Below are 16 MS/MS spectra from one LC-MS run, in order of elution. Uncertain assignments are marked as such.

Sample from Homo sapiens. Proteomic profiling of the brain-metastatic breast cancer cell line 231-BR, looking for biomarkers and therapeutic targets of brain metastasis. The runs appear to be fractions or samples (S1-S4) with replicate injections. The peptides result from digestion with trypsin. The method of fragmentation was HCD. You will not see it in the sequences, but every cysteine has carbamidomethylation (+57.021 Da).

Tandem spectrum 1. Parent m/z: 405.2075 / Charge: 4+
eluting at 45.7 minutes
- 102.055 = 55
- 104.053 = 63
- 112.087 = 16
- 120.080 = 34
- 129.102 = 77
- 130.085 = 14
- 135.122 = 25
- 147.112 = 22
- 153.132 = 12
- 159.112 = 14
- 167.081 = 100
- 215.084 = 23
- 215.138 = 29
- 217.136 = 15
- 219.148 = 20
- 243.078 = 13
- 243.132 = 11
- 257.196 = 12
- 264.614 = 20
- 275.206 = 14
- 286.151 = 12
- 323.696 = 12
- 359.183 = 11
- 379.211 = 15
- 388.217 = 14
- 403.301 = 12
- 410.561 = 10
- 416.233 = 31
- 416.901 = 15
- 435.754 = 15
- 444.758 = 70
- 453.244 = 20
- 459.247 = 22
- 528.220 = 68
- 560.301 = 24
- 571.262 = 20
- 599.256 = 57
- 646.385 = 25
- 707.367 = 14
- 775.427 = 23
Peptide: (pyro)-QMERAMLENEKKK
ID confidence: 99%
Peak annotations:
  147.112 y1
  275.206 y2
  403.301 y3
  646.385 y5
  323.696 y5^2
  775.427 y6
  388.217 y6^2
  444.758 y7^2
  416.233 y10^3
  459.247 y11^3
  243.078 b2
  528.220 b4
  264.614 b4^2
  599.256 b5
  129.102 y1-18
  130.085 y1-17
  257.196 y2-18
  379.211 y6-18^2
  435.754 y7-18^2
  215.084 a2
  571.262 a5
  215.138 int(LE-28)
  243.132 int(LE)
  286.151 int(ER)
  359.183 int(RAM)
  102.055 immonium E
  104.053 immonium M
  112.087 immonium R-17

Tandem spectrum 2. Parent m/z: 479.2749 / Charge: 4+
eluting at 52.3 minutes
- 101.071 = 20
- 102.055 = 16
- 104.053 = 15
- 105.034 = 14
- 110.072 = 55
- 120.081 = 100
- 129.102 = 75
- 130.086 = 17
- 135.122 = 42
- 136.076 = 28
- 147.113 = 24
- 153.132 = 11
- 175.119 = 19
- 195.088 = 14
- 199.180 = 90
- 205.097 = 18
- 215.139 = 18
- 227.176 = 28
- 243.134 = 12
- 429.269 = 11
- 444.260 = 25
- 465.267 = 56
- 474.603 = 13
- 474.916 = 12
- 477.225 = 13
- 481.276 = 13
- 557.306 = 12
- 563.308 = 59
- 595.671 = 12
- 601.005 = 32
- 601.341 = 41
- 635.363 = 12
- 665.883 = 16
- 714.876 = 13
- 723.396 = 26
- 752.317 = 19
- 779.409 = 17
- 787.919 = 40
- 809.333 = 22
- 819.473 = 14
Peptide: ILIEDWKKAREEKQK
ID confidence: 90%
Peak annotations:
  147.113 y1
  665.883 y10^2
  444.260 y10^3
  723.396 y11^2
  787.919 y12^2
  563.308 y13^3
  601.005 y14^3
  227.176 b2
  129.102 y1-18
  130.086 y1-17
  779.409 y12-17^2
  199.180 a2
  101.071 immonium Q
  102.055 immonium E
  601.341 y14^3+i

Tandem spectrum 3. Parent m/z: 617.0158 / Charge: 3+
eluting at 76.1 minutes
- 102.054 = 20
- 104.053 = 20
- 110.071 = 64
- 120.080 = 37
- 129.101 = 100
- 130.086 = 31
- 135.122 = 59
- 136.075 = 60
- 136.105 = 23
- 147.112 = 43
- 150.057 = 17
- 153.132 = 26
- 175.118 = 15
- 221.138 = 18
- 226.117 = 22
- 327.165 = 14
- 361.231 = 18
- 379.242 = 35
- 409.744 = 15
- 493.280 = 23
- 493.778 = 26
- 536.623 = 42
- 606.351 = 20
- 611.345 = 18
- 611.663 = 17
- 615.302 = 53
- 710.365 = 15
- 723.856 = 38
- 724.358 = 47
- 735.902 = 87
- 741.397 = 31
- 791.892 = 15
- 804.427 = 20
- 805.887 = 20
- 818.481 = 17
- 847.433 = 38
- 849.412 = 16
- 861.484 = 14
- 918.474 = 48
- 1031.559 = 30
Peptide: KIHPQTIIAGWREATK
ID confidence: 90%
Peak annotations:
  147.112 y1
  847.433 y7
  918.474 y8
  1031.559 y9
  735.902 y13^2
  804.427 y14^2
  536.623 y14^3
  379.242 b3
  818.481 b7
  409.744 b7^2
  129.101 y1-18
  130.086 y1-17
  361.231 b3-18
  611.345 p-17^3
  327.165 int(PQT)
  102.054 immonium E
  110.071 immonium H

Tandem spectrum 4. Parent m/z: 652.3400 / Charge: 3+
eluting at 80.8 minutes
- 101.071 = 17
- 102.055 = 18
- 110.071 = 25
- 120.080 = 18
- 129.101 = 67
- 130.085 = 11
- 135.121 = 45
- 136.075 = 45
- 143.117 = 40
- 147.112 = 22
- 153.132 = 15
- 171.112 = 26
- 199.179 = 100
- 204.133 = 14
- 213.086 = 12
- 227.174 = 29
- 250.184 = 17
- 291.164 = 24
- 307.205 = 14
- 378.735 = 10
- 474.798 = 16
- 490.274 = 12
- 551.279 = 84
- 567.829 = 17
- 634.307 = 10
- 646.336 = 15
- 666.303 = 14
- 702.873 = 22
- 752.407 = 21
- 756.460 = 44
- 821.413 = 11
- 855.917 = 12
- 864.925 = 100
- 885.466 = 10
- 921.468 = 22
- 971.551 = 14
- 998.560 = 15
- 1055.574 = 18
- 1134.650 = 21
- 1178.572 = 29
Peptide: LLSAERAVTGYKDPYSGK
ID confidence: 99%
Peak annotations:
  147.112 y1
  204.133 y2
  291.164 y3
  551.279 y5
  666.303 y6
  821.413 y15^2
  864.925 y16^2
  921.468 y17^2
  227.174 b2
  998.560 b10
  702.873 b13^2
  129.101 y1-18
  130.085 y1-17
  855.917 y16-18^2
  199.179 a2
  646.336 p-18^3
  143.117 int(AV-28)
  171.112 int(AV)
  213.086 int(DP)
  102.055 immonium E
  136.075 immonium Y

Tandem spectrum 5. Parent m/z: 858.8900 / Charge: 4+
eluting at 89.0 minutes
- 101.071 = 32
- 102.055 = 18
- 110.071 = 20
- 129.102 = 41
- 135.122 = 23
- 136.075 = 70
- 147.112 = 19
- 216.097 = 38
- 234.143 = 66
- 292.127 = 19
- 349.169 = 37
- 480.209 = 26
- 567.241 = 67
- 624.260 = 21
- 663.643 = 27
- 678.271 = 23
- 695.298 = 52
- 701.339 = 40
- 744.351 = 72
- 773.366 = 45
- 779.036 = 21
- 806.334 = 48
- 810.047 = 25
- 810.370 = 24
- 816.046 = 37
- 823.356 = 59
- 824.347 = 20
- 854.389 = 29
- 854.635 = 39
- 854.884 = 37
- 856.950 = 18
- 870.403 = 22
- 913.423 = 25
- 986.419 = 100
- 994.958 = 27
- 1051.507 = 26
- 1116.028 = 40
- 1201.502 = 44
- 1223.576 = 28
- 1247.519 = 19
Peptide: STSHFRTGEEDKKINEELESQYQQSMDSK at M+1
ID confidence: 90%
Peak annotations:
  147.112 y1
  234.143 y2
  349.169 y3
  480.209 y4
  567.241 y5
  695.298 y6
  823.356 y7
  986.419 y8
  1201.502 y10
  810.370 y20^3
  1247.519 b11
  624.260 b11^2
  994.958 b17^2
  663.643 b17^3
  1051.507 b18^2
  701.339 b18^3
  1116.028 b19^2
  744.351 b19^3
  773.366 b20^3
  1223.576 b21^2
  816.046 b21^3
  870.403 b22^3
  129.102 y1-18
  678.271 y6-17
  806.334 y7-17
  854.389 p-17^4
  216.097 int(SQ)
  292.127 int(QY)
  101.071 immonium Q
  102.055 immonium E
  110.071 immonium H
  136.075 immonium Y
  854.635 p-17^4+i
  854.884 p-17^4+2i

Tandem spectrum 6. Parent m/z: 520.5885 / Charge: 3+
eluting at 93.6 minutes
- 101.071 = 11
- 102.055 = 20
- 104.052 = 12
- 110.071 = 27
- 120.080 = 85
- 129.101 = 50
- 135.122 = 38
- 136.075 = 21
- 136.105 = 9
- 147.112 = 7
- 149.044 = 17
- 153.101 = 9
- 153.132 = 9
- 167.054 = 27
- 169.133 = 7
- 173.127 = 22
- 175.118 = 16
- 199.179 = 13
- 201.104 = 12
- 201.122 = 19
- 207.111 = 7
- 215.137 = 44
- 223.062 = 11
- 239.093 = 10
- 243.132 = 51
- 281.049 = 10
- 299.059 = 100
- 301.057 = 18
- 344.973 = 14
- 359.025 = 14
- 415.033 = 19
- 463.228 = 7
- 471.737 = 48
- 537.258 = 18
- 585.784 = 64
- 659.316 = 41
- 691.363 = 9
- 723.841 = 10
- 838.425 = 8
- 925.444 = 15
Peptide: IEFPMPNEEARAR
ID confidence: 99%
Peak annotations:
  175.118 y1
  471.737 y8^2
  537.258 y9^2
  585.784 y10^2
  659.316 y11^2
  723.841 y12^2
  243.132 b2
  925.444 y8-17
  463.228 y8-17^2
  215.137 a2
  102.055 immonium E
  104.052 immonium M
  120.080 immonium F

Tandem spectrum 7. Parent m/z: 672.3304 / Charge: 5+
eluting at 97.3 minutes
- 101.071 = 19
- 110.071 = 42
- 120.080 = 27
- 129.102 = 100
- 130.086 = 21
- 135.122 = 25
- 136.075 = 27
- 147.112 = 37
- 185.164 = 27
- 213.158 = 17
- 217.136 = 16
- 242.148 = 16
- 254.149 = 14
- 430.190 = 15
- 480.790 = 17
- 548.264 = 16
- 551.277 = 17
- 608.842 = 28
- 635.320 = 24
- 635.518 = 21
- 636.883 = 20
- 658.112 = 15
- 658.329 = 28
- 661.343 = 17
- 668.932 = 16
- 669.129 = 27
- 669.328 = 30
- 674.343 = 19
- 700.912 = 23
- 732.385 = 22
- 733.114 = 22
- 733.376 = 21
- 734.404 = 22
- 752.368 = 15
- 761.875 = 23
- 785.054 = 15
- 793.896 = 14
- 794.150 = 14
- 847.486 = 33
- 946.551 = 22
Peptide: ADKDYHFKVDNDENEHQLSLRTVSLGAGAK
ID confidence: 60%
Peak annotations:
  147.112 y1
  636.883 y13^2
  700.912 y14^2
  785.054 y22^3
  430.190 b4
  129.102 y1-18
  130.086 y1-17
  668.932 p-17^5
  242.148 int(LGA)
  101.071 immonium Q
  110.071 immonium H
  120.080 immonium F
  136.075 immonium Y
  669.129 p-17^5+i
  669.328 p-17^5+2i

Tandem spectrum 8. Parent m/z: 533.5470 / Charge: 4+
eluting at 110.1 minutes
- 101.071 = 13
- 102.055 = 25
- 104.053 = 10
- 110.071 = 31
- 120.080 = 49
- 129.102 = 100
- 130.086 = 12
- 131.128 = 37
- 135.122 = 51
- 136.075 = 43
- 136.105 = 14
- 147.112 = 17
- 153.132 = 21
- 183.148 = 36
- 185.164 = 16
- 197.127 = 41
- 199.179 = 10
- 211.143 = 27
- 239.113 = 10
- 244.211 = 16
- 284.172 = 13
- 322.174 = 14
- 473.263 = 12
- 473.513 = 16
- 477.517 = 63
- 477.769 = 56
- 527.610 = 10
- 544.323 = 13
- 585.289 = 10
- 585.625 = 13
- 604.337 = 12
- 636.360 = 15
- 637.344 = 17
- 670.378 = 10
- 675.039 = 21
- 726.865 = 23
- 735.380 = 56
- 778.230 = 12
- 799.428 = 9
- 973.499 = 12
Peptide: (pyro)-QLPLVKPYLRSVQNHNNK
ID confidence: 90%
Peak annotations:
  147.112 y1
  735.380 y12^2
  799.428 y13^2
  636.360 y16^3
  477.517 y16^4
  322.174 b3
  129.102 y1-18
  130.086 y1-17
  726.865 y12-17^2
  197.127 a2
  101.071 immonium Q
  110.071 immonium H
  136.075 immonium Y
  477.769 y16^4+i

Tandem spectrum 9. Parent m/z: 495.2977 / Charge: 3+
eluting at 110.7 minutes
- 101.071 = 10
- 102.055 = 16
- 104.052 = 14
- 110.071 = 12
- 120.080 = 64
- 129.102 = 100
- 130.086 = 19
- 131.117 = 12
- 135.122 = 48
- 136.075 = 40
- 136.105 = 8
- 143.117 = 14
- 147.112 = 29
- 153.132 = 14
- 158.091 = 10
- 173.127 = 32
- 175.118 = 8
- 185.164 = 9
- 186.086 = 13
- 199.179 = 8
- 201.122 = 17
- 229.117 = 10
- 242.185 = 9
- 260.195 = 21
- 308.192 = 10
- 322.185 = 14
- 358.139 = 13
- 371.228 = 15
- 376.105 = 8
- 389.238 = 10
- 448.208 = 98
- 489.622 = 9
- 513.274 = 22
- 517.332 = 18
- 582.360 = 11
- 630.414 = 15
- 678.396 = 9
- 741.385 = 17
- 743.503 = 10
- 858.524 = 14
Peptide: KNAAGALDLLKELK
ID confidence: 99%
Peak annotations:
  147.112 y1
  260.195 y2
  389.238 y3
  517.332 y4
  630.414 y5
  743.503 y6
  858.524 y7
  678.396 y13^2
  513.274 b6
  741.385 b8
  129.102 y1-18
  130.086 y1-17
  242.185 y2-18
  371.228 y3-18
  489.622 p-17^3
  102.055 immonium E

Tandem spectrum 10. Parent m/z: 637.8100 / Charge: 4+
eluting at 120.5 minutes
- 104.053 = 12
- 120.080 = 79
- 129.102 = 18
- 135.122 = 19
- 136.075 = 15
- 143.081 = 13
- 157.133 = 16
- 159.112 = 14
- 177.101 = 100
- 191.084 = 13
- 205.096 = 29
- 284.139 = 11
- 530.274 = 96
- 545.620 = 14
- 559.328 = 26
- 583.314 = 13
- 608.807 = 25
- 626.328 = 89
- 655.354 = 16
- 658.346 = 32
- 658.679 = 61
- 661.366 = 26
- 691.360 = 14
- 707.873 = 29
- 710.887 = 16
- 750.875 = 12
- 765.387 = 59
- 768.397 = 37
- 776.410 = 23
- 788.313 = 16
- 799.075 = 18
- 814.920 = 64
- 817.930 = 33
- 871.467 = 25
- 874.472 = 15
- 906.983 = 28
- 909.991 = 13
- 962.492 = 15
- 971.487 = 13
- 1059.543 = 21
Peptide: GFGTDEQ(deam)AIVDVVANRSNDQRQK
ID confidence: 50%
Next best: GFGTDEQAIVDVVANRSNDQRQK at M+1, 40%
Peak annotations (first sequence):
  559.328 y4
  608.807 y10^2
  658.346 y11^2
  707.873 y12^2
  765.387 y13^2
  814.920 y14^2
  871.467 y15^2
  906.983 y16^2
  205.096 b2
  129.102 y1-18
  962.492 y17-18^2
  177.101 a2
  120.080 immonium F

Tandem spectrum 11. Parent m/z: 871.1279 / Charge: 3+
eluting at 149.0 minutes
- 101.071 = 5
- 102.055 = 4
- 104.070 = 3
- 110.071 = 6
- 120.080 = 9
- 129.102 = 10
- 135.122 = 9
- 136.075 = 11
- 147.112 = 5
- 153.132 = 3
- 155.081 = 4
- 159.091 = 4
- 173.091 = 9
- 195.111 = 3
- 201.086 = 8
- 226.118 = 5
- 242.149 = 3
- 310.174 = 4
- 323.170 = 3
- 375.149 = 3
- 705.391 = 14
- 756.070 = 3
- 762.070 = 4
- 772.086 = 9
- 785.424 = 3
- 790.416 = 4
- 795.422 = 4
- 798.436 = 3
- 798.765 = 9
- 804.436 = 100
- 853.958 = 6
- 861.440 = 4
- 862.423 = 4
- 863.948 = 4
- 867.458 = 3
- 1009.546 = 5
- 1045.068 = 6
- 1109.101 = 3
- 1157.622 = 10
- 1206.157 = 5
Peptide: AEPPQAMNALMRLNQLKPGLQYK
ID confidence: 90%
Peak annotations:
  147.112 y1
  310.174 y2
  705.391 y6
  1009.546 y17^2
  1045.068 y18^2
  1109.101 y19^2
  1157.622 y20^2
  772.086 y20^3
  1206.157 y21^2
  804.436 y21^3
  201.086 b2
  129.102 y1-18
  173.091 a2
  323.170 int(PPQ)
  101.071 immonium Q
  102.055 immonium E
  136.075 immonium Y

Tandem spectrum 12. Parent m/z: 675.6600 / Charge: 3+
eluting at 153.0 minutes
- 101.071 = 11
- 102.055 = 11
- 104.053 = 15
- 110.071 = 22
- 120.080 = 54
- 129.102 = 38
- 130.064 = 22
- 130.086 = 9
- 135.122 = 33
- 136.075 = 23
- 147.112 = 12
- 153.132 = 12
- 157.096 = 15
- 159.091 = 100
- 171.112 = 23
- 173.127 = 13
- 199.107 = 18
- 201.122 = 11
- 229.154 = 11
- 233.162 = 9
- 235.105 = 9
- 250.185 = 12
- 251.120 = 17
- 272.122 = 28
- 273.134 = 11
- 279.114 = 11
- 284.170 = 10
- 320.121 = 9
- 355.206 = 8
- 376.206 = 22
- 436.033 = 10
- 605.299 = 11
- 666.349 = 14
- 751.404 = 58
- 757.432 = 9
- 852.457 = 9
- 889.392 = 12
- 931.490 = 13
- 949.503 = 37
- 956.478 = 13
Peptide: VGDFGDAIN(deam)WPTPGEIAHK
ID confidence: 50%
Next best: VGDFGDAINWPTPGEIAHK at M+1, 40%
Peak annotations (first sequence):
  147.112 y1
  284.170 y2
  355.206 y3
  751.404 y7
  376.206 y7^2
  852.457 y8
  949.503 y9
  157.096 b2
  272.122 b3
  130.086 y1-17
  931.490 y9-18
  129.102 a2
  171.112 int(PT-28)
  199.107 int(PT)
  320.121 int(GDF)
  605.299 int(PGEIAH)
  102.055 immonium E
  110.071 immonium H
  120.080 immonium F
  159.091 immonium W

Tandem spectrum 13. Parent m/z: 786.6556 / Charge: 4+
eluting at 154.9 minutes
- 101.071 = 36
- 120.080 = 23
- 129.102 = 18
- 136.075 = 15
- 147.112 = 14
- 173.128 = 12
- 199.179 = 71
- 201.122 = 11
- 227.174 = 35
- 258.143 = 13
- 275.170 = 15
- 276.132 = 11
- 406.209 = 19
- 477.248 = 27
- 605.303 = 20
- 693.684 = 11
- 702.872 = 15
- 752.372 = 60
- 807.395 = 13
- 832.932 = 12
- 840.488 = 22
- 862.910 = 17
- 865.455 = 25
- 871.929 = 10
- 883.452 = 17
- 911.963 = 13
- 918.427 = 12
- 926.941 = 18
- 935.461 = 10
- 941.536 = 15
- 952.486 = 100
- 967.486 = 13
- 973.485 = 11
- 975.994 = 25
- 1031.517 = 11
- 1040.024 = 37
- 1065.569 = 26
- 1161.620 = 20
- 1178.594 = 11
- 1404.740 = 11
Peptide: LLSAERAVTGYKDPYTGQQISLFQAMQK
ID confidence: 99%
Peak annotations:
  147.112 y1
  275.170 y2
  406.209 y3
  477.248 y4
  605.303 y5
  752.372 y6
  865.455 y7
  952.486 y8
  1065.569 y9
  227.174 b2
  840.488 b8
  941.536 b9
  1161.620 b11
  1404.740 b13
  702.872 b13^2
  832.932 b15^2
  883.452 b16^2
  911.963 b17^2
  975.994 b18^2
  1040.024 b19^2
  693.684 b19^3
  129.102 y1-18
  258.143 y2-17
  935.461 y8-17
  967.486 b18-17^2
  1031.517 b19-17^2
  199.179 a2
  173.128 int(LS-28)
  201.122 int(LS)
  276.132 int(FQ)
  101.071 immonium Q
  120.080 immonium F
  136.075 immonium Y

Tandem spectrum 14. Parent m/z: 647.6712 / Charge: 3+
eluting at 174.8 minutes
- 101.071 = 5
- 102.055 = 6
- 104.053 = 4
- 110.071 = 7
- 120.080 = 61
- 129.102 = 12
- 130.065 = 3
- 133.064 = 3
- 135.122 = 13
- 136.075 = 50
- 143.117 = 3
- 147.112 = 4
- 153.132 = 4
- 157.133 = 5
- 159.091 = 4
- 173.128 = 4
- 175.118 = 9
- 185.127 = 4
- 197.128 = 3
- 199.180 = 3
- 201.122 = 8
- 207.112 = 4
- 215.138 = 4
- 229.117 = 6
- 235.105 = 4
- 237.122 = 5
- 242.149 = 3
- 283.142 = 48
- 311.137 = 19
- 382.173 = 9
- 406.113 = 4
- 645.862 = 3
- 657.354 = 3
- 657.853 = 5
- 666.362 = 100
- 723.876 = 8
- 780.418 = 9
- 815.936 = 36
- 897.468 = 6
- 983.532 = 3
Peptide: FYALDPSFPRMNLLTR
ID confidence: 90%
Peak annotations:
  175.118 y1
  666.362 y11^2
  723.876 y12^2
  780.418 y13^2
  815.936 y14^2
  897.468 y15^2
  311.137 b2
  382.173 b3
  983.532 y8-17
  657.354 y11-18^2
  657.853 y11-17^2
  283.142 a2
  157.133 int(AL-28)
  185.127 int(AL)
  197.128 int(LT-18)
  201.122 int(LD-28)
  207.112 int(YA-28)
  215.138 int(LT)
  229.117 int(LD)
  235.105 int(YA)
  104.053 immonium M
  120.080 immonium F
  136.075 immonium Y

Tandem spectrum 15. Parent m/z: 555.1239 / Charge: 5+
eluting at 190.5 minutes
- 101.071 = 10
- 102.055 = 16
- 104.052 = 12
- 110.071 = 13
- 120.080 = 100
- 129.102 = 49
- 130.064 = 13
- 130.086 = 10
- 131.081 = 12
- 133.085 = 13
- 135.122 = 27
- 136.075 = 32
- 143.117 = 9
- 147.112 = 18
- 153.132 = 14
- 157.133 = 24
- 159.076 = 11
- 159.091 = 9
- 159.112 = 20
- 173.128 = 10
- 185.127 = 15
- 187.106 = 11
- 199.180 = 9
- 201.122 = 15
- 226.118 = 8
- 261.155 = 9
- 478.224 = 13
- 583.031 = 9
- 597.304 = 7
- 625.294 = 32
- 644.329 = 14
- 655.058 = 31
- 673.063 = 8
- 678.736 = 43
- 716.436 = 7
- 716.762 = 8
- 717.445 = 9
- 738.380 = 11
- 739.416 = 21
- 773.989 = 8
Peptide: KYDAFLASESLIKQIPRILGPGLNK
ID confidence: 90%
Peak annotations:
  147.112 y1
  261.155 y2
  131.081 y2^2
  717.445 y13^2
  773.989 y14^2
  583.031 y16^3
  655.058 y18^3
  678.736 y19^3
  716.436 y20^3
  478.224 b4
  625.294 b5
  738.380 b6
  129.102 y1-18
  130.086 y1-17
  597.304 a5
  157.133 int(LA-28)
  159.076 int(AS)
  173.128 int(SL-28)
  185.127 int(LA)
  201.122 int(SL)
  101.071 immonium Q
  102.055 immonium E
  120.080 immonium F
  136.075 immonium Y

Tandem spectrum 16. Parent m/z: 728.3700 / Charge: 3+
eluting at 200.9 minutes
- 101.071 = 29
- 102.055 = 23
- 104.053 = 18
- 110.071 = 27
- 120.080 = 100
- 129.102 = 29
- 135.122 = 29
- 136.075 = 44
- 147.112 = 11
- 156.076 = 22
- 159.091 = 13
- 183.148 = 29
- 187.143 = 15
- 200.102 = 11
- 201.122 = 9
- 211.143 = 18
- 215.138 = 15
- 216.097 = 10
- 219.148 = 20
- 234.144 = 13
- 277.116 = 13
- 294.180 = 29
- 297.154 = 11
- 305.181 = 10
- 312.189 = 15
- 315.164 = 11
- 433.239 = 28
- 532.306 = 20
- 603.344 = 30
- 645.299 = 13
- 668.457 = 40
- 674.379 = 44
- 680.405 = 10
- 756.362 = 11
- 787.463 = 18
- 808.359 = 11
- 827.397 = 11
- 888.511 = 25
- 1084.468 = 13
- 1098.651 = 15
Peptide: VSQMAQYFEPLTLAAVGAASK at M+1
ID confidence: 90%
Peak annotations:
  147.112 y1
  234.144 y2
  305.181 y3
  433.239 y5
  532.306 y6
  603.344 y7
  674.379 y8
  787.463 y9
  888.511 y10
  1098.651 y12
  315.164 b3
  645.299 b6
  808.359 b7
  1084.468 b9
  129.102 y1-18
  297.154 b3-18
  183.148 int(PL-28)
  187.143 int(LT-28)
  200.102 int(AQ)
  211.143 int(PL)
  215.138 int(LT)
  216.097 int(SQ)
  277.116 int(FE)
  294.180 int(PLT-18)
  312.189 int(PLT)
  101.071 immonium Q
  102.055 immonium E
  104.053 immonium M
  120.080 immonium F
  136.075 immonium Y